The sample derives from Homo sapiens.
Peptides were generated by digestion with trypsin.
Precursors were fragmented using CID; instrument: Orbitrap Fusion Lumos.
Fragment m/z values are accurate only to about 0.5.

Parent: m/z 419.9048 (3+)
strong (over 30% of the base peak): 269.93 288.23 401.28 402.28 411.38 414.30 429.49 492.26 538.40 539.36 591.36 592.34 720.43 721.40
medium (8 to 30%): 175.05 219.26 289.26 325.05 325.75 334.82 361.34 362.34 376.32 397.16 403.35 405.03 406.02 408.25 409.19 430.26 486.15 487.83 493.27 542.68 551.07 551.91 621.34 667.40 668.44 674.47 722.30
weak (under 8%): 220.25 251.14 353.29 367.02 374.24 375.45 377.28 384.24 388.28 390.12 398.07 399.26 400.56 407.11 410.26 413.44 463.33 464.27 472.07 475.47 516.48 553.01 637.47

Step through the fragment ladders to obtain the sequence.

Precursor m/z 419.9048 at 3+ works out to 1256.693 Da neutral mass.

Series: y; read from: C-terminus; start: water plus a proton (19.018):
y1 175.05: +156.03 = R
y2 288.23: +113.18 = L/I
y3 401.28: +113.05 = L/I
y4 538.40: +137.12 = H
y5 667.40: +129.00 = E
MH+ exceeds the last y ion by 590.30, corresponding to a stretch of undetermined residues

b-ion series, N-terminus onward, starting at 1.007 (a proton):
b2 492.26: +491.25 = a gap that fits D + F, or D + M(+15.99), or M + M, or V + Y, after taking off the terminal +229.16 (order open)
b3 591.36: +99.10 = V
b4 720.43: +129.07 = E

These steps get as far as <gap 491.25>VEHLLR, leaving the gaps open. Each L may be isoleucine.

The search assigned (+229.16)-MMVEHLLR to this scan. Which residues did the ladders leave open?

The gap of 491.25 is (+229.16)-MM, calculated 491.244.
Its calculated mass is 1256.694 Da, and the precursor gives 1256.693.

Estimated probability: 99%
Peak labels: 175.05 is y1+, 269.93 is y4++, 288.23 is y2+, 401.28 is y3+, 414.30 is parent-H2O+++, 429.49 is b5++, 464.27 is a2+, 492.26 is b2+, 538.40 is y4+, 591.36 is b3+, 667.40 is y5+, 720.43 is b4+